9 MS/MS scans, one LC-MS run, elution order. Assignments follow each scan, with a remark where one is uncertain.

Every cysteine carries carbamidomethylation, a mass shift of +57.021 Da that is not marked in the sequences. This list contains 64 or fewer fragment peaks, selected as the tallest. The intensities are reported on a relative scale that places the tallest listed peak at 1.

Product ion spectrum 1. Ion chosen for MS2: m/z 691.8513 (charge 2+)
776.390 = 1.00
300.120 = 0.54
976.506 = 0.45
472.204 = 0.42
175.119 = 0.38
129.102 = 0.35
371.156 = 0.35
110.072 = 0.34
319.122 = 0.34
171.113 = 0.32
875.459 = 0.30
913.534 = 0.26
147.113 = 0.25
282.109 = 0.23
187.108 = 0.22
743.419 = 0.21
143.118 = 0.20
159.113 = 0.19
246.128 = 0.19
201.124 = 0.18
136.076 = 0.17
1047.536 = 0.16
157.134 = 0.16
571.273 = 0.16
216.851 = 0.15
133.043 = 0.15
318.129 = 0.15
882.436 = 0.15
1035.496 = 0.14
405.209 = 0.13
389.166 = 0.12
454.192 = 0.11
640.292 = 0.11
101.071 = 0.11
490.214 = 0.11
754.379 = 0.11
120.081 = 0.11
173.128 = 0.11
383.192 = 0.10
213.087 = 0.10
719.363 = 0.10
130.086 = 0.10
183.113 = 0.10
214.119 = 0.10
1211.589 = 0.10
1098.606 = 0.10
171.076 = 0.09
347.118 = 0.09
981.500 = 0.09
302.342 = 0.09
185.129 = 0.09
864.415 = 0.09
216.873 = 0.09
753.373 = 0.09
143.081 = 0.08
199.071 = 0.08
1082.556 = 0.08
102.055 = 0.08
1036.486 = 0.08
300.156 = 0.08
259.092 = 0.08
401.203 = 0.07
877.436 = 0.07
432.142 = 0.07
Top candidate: VAETVQ[Deamidated]LSNEYK picked at isotope +1
Confidence: moderate
Peak identities: imm(E) at 102.055, y_1-H2O+ at 129.102, y_1-NH3+ at 130.086, imm(Y) at 136.076, a_2+ at 143.118, y_1+ at 147.113, b_2+ at 171.113, b_3+ at 300.156, b_4-H2O+ at 383.192, b_4+ at 401.203, y_5+ at 640.292, y_6+ at 753.373, y_6+ iso1 at 754.379, y_7-H2O+ at 864.415, y_7+ at 882.436, y_8+ at 981.500, y_9+ at 1082.556, y_10+ at 1211.589

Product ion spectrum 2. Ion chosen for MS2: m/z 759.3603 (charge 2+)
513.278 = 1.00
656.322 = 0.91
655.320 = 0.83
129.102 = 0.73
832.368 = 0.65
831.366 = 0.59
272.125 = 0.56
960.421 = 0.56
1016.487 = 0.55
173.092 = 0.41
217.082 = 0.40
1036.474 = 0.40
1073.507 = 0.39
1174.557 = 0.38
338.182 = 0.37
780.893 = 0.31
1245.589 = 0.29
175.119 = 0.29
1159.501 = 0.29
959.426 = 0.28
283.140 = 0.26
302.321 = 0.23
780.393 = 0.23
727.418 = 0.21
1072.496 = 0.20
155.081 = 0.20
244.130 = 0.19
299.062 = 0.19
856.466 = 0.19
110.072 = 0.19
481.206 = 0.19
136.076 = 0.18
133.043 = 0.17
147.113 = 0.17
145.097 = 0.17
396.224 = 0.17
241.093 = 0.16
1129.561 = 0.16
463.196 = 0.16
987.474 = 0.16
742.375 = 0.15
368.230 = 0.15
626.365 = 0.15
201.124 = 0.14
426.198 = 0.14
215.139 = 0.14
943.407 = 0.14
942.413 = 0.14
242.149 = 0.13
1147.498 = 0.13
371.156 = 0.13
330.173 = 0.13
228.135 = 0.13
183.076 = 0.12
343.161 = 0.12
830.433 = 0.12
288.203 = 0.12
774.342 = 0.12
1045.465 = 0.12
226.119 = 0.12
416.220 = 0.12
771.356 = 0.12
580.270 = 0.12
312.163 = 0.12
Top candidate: DGVATLQGGSYEYR picked at isotope +2
Confidence: moderate
Could also be: DGVATLQ[Deamidated]GGSYEYR picked at isotope +1 (very weak)
Either deamidation, or the instrument picked a heavier isotope.
Peak identities under the best match: imm(Y) at 136.076, y_1+ at 175.119, a_3+ at 244.130, b_3+ at 272.125, y_2+ at 338.182, b_4+ at 343.161, b_5-H2O+ at 426.198, b_8+ at 742.375, y_6+ at 774.342, y_7+ at 831.366, y_7+ iso1 at 832.368, y_8+ at 959.426, y_8+ iso1 at 960.421, y_9+ at 1072.496, y_9+ iso1 at 1073.507

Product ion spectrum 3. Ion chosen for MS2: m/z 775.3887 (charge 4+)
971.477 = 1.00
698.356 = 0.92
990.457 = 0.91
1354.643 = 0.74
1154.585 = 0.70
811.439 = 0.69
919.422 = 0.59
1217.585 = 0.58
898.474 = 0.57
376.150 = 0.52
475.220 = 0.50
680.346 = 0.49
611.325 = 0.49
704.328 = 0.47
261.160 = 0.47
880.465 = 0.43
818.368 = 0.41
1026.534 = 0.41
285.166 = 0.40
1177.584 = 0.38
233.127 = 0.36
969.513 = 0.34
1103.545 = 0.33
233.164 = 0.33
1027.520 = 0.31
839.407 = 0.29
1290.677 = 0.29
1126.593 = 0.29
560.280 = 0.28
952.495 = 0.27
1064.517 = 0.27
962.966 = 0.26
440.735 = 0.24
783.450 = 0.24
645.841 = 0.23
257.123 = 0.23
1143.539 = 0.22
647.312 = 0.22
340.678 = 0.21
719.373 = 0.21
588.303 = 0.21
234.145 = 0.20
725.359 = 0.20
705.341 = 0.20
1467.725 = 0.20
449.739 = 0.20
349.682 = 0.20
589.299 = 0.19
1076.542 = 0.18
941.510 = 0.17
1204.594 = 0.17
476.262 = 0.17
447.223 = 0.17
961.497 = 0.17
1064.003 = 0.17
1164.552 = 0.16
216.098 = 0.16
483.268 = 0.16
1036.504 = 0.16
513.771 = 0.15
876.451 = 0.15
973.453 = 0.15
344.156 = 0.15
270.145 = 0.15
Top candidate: RQPTQSLSAGQPYDVIHNIATNGSANAER picked at isotope +3
Confidence: very strong
Modified residues: none | Backbone bonds with an ion: 19 of 28 | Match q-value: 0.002
Peak identities: QS internal at 216.098, AGQ internal at 257.123, b_2+ at 285.166, b_6-H2O++ at 340.678, y_7-NH3++ at 344.156, b_6++ at 349.682, PYD internal at 376.150, b_8-H2O++ at 440.735, b_8++ at 449.739, PYDV internal at 475.220, b_9-H2O++ at 476.262, b_4+ at 483.268, b_10++ at 513.771, y_5+ at 560.280, PYDVI internal at 588.303, b_5+ at 611.325, y_6+ at 647.312, b_6-H2O+ at 680.346, b_6+ at 698.356, y_7+ at 704.328, y_14-H2O++ at 725.359, a_7+ at 783.450, b_7+ at 811.439, y_8+ at 818.368, b_8-H2O+ at 880.465, b_8+ at 898.474, y_9+ at 919.422, a_9+ at 941.510, b_9-NH3+ at 952.495, y_18-NH3++ at 962.966, b_9+ at 969.513, y_18++ at 971.477, y_10+ at 990.457, b_10+ at 1026.534, y_20++ at 1064.003, y_11+ at 1103.545, a_11+ at 1126.593, b_11+ at 1154.585, y_12+ at 1217.585, y_13+ at 1354.643, y_14+ at 1467.725

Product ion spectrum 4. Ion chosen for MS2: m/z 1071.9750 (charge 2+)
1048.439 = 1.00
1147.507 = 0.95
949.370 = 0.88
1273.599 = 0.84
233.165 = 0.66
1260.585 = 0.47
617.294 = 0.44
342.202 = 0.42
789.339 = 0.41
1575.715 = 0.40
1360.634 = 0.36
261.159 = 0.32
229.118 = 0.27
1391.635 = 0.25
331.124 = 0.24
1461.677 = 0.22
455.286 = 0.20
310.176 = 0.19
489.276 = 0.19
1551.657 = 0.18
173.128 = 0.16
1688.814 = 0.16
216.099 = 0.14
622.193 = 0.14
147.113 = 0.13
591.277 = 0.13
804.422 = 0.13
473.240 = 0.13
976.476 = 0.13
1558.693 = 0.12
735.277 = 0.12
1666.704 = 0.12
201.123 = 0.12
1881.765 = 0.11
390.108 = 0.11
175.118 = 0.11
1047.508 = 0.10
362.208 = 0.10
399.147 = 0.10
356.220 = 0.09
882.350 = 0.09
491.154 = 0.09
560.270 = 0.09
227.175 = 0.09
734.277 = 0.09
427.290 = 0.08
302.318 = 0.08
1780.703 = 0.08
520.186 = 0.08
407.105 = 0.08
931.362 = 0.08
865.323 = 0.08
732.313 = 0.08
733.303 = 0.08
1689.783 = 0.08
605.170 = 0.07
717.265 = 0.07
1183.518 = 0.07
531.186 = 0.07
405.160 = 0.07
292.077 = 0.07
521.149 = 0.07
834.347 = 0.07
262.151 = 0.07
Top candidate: FITNDCMIVVCGDGSYYK picked at isotope +1
Confidence: very strong
Modified residues: only the fixed ones | Backbone bonds with an ion: 16 of 17 | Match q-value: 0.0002
Peak identities: y_1+ at 147.113, TN internal at 216.099, a_2+ at 233.165, b_2+ at 261.159, CM internal at 292.077, y_2+ at 310.176, TND internal at 331.124, b_3+ at 362.208, NDC internal at 390.108, CMI internal at 405.160, DCM internal at 407.105, y_3+ at 473.240, TNDC internal at 491.154, DCMI internal at 520.186, NDCM internal at 521.149, y_4+ at 560.270, b_5+ at 591.277, y_5+ at 617.294, y_6+ at 732.313, b_6-H2O+ at 733.303, b_6-NH3+ at 734.277, b_6-NH3+ iso1 at 735.277, y_7+ at 789.339, b_7-NH3+ at 865.323, b_7+ at 882.350, y_8-H2O+ at 931.362, y_8+ at 949.370, y_9+ at 1048.439, y_10+ at 1147.507, y_11+ at 1260.585, y_12+ at 1391.635, y_13+ at 1551.657, y_14+ at 1666.704, y_15+ at 1780.703, y_16+ at 1881.765

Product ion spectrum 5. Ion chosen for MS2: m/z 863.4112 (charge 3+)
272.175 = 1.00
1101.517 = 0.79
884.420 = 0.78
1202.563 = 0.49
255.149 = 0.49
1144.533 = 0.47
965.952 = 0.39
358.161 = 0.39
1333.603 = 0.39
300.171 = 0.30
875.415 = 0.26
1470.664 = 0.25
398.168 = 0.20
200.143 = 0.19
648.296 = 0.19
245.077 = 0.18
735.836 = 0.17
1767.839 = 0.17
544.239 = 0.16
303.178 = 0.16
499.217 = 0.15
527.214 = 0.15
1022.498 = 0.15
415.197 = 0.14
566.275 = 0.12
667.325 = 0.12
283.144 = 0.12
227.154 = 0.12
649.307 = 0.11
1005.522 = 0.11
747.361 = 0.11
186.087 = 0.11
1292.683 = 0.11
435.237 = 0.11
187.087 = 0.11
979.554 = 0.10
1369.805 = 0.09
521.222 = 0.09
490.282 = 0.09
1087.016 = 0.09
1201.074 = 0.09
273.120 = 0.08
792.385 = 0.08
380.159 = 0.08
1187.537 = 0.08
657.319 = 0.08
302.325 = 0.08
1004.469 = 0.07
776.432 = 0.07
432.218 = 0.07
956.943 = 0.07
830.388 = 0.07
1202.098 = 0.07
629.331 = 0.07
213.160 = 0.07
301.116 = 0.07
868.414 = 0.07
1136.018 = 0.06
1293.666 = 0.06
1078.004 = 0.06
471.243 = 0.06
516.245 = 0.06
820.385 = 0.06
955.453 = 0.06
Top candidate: WLDELYPSLHMTPEQVSEEQR picked at isotope +1
Confidence: very strong
Modified residues: none | Backbone bonds with an ion: 17 of 20 | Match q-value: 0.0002
Peak identities: DE internal at 245.077, a_2+ at 272.175, b_2+ at 300.171, y_2+ at 303.178, LDE internal at 358.161, b_3+ at 415.197, y_3+ at 432.218, PSLH internal at 435.237, LDEL internal at 471.243, a_4+ at 516.245, DELY internal at 521.222, b_4+ at 544.239, PSLHM internal at 566.275, a_5+ at 629.331, y_5+ at 648.296, b_5+ at 657.319, PSLHMT internal at 667.325, y_12++ at 735.836, y_6+ at 747.361, b_13++ at 792.385, b_6+ at 820.385, y_7+ at 875.415, y_15++ at 884.420, y_16-H2O++ at 956.943, y_16++ at 965.952, b_8+ at 1004.469, y_17++ at 1022.498, y_18-H2O++ at 1078.004, y_18++ at 1087.016, y_9+ at 1101.517, y_19-NH3++ at 1136.018, y_19++ at 1144.533, y_20++ at 1201.074, y_10+ at 1202.563, y_11+ at 1333.603, y_12+ at 1470.664, y_15+ at 1767.839

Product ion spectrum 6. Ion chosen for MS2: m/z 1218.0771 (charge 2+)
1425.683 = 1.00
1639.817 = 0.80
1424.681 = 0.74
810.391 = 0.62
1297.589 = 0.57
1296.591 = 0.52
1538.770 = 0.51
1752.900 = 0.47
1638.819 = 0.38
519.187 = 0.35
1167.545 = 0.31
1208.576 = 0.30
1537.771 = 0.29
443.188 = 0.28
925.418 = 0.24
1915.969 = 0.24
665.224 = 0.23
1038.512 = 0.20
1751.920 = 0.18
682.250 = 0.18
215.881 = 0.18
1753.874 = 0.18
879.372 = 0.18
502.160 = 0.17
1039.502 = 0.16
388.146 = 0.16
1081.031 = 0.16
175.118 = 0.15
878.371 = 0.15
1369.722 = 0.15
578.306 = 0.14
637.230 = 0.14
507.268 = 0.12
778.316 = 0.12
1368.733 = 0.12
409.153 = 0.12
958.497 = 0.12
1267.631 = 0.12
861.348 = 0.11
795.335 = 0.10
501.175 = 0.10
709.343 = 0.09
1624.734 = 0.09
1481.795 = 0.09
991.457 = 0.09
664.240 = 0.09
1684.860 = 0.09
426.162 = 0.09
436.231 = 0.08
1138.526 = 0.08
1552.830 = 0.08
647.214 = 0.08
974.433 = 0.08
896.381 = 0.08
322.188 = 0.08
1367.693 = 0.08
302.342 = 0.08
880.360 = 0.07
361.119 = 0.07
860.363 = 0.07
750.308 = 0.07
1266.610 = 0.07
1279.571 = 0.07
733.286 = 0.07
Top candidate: SADNMYLTIKEEIDTMAANFR picked at isotope +2
Confidence: very strong
Modified residues: none | Backbone bonds with an ion: 17 of 20 | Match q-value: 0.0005
Peak identities: y_1+ at 175.118, y_2+ at 322.188, DNM internal at 361.119, b_4+ at 388.146, NMY internal at 409.153, y_3+ at 436.231, b_5-H2O+ at 501.175, b_5-NH3+ at 502.160, y_4+ at 507.268, b_5+ at 519.187, y_5+ at 578.306, b_6-H2O+ at 664.240, b_6-NH3+ at 665.224, b_6+ at 682.250, y_6+ at 709.343, b_7-NH3+ at 778.316, b_7+ at 795.335, y_7+ at 810.391, b_8-H2O+ at 878.371, b_8-H2O+ iso1 at 879.372, b_8+ at 896.381, y_8+ at 925.418, b_9-H2O+ at 991.457, y_9+ at 1038.512, y_10+ at 1167.545, parent-NH3++ at 1208.576, b_11+ at 1266.610, y_11-NH3+ at 1279.571, y_11+ at 1296.591, y_11+ iso1 at 1297.589, y_12+ at 1424.681, y_12+ iso1 at 1425.683, y_13+ at 1537.771, y_13+ iso1 at 1538.770, y_14+ at 1638.819, y_14+ iso1 at 1639.817, y_15+ at 1751.920

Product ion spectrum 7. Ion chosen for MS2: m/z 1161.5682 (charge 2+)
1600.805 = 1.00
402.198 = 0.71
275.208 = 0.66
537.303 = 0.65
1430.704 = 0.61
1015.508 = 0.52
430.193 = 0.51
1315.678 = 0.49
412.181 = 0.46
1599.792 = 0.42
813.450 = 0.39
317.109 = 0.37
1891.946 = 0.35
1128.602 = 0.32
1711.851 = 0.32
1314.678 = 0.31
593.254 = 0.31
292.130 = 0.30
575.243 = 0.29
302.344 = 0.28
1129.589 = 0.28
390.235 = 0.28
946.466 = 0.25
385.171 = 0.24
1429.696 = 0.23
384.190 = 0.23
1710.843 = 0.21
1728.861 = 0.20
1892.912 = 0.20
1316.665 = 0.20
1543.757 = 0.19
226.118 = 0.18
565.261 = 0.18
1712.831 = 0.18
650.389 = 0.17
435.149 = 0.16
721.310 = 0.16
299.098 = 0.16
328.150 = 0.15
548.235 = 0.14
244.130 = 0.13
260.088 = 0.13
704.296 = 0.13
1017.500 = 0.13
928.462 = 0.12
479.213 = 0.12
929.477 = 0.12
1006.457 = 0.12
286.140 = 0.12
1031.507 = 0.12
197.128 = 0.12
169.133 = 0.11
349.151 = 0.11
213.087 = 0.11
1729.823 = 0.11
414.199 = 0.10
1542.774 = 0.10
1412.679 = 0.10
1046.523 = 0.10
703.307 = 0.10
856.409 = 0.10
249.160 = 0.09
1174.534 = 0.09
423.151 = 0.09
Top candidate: SGDGLYQGLDWLSDYIFDKK picked at isotope +2
Confidence: very strong
Modified residues: none | Backbone bonds with an ion: 16 of 19 | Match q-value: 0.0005
Peak identities: DK internal at 244.130, b_3+ at 260.088, y_2+ at 275.208, DGL internal at 286.140, YQ internal at 292.130, b_4-H2O+ at 299.098, b_4+ at 317.109, YQG internal at 349.151, y_3+ at 390.235, a_5+ at 402.198, b_5-H2O+ at 412.181, QGLD internal at 414.199, b_5+ at 430.193, LSDY internal at 479.213, y_4+ at 537.303, a_6+ at 565.261, b_6-H2O+ at 575.243, b_6+ at 593.254, y_5+ at 650.389, b_7-H2O+ at 703.307, b_7-NH3+ at 704.296, b_7+ at 721.310, y_6+ at 813.450, y_7+ at 928.462, b_10+ at 1006.457, y_8+ at 1015.508, y_9+ at 1128.602, b_11-H2O+ at 1174.534, y_10+ at 1314.678, y_10+ iso1 at 1315.678, y_11-NH3+ at 1412.679, y_11+ at 1429.696, y_11+ iso1 at 1430.704, y_12+ at 1542.774, y_13+ at 1599.792, y_13+ iso1 at 1600.805, y_14-NH3+ at 1710.843, y_14-NH3+ iso1 at 1711.851

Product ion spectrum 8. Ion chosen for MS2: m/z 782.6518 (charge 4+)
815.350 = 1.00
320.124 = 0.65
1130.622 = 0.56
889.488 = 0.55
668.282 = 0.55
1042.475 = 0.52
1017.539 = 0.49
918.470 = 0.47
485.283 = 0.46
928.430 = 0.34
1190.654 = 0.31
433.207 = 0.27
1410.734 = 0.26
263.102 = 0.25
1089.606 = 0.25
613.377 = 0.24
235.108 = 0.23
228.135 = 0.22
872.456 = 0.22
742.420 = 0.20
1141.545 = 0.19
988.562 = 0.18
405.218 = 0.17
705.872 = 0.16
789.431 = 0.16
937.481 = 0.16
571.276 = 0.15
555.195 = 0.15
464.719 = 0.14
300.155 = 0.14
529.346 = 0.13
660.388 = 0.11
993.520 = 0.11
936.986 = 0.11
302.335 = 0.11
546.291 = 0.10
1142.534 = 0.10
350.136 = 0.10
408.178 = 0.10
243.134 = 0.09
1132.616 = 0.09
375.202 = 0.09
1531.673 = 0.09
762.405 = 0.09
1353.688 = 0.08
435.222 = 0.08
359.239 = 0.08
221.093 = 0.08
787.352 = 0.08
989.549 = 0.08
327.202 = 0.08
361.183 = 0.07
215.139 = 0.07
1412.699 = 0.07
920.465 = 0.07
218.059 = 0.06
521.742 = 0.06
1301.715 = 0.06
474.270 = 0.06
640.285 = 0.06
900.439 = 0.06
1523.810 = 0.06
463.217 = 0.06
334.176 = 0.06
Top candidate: HACADIFINVLEGYLGYTTVFEKPAAAR picked at isotope +1
Confidence: very strong
Modified residues: only the fixed ones | Backbone bonds with an ion: 17 of 27 | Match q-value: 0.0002
Peak identities: LE-CO internal at 215.139, GY internal at 221.093, IN internal at 228.135, LE internal at 243.134, ADI internal at 300.155, INV internal at 327.202, GYL internal at 334.176, EGY internal at 350.136, FIN internal at 375.202, b_7++ at 408.178, LGYT internal at 435.222, LEGY internal at 463.217, b_8++ at 464.719, FINV internal at 474.270, y_5+ at 485.283, b_9++ at 521.742, b_5+ at 555.195, b_10++ at 571.276, y_6+ at 613.377, a_6+ at 640.285, b_6+ at 668.282, y_13++ at 705.872, y_7+ at 742.420, a_7+ at 787.352, b_7+ at 815.350, y_16++ at 872.456, y_8+ at 889.488, a_8+ at 900.439, b_8+ at 928.430, y_17++ at 936.986, y_17++ iso1 at 937.481, y_9+ at 988.562, y_18++ at 993.520, b_9+ at 1042.475, y_10+ at 1089.606, b_10+ at 1141.545, y_11+ at 1190.654, y_13+ at 1410.734, y_14+ at 1523.810

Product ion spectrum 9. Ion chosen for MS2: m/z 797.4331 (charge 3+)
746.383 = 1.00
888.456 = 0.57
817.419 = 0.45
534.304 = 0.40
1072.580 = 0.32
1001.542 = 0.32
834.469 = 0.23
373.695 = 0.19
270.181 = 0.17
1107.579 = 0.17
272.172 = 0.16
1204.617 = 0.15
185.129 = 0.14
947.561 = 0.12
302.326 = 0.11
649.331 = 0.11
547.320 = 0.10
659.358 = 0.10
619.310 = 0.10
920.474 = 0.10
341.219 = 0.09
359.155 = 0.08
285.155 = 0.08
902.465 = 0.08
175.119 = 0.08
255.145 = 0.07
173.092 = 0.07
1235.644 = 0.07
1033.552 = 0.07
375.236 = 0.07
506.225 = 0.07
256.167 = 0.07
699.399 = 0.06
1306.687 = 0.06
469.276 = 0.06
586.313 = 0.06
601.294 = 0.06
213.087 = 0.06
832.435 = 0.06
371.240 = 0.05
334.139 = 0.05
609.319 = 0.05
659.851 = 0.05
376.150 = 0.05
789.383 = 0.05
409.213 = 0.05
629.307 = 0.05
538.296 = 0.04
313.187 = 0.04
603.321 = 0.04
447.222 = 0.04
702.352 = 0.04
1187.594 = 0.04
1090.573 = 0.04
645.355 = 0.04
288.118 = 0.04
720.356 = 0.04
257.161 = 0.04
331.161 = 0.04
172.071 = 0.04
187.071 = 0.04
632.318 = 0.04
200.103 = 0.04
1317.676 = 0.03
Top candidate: ATGEFITSLIGNIALAAPDYVPR picked at isotope +1
Confidence: very strong
Modified residues: none | Backbone bonds with an ion: 19 of 22 | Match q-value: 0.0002
Peak identities: GN internal at 172.071, b_2+ at 173.092, y_1+ at 175.119, IA internal at 185.129, GE internal at 187.071, PD internal at 213.087, y_2-NH3+ at 255.145, ALA internal at 256.167, y_2+ at 272.172, IGN internal at 285.155, TGE internal at 288.118, a_4+ at 331.161, GEF internal at 334.139, b_4+ at 359.155, y_3+ at 371.240, y_6++ at 373.695, PDY internal at 376.150, y_7++ at 409.213, GEFI internal at 447.222, b_5+ at 506.225, y_4+ at 534.304, b_6-H2O+ at 601.294, b_6+ at 619.310, y_5+ at 649.331, b_7-H2O+ at 702.352, b_7+ at 720.356, y_6+ at 746.383, b_8-H2O+ at 789.383, y_7+ at 817.419, y_8+ at 888.456, b_9-H2O+ at 902.465, b_9+ at 920.474, y_9+ at 1001.542, b_10+ at 1033.552, y_10+ at 1072.580, b_11+ at 1090.573, b_12-NH3+ at 1187.594, b_12+ at 1204.617

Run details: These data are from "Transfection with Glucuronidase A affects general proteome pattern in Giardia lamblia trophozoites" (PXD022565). Origin (species): Giardia duodenalis assemblage B. Trophozoite pellets lysed in 8 M urea, reduced, alkylated, acetone precipitated, trypsin digested; 500 ng injected in triplicate on EASY-nLC 1000 C18 60 min gradient, Q Exactive HF, top-15 data-dependent acquisition. Conditions of this sample: strain: WBC6; material: trophozoites; genotype: wild type (untransfected); medium: modified TYI-S-33. Enzyme: trypsin. The spectra come from Q Exactive HF, and fragmentation was by HCD.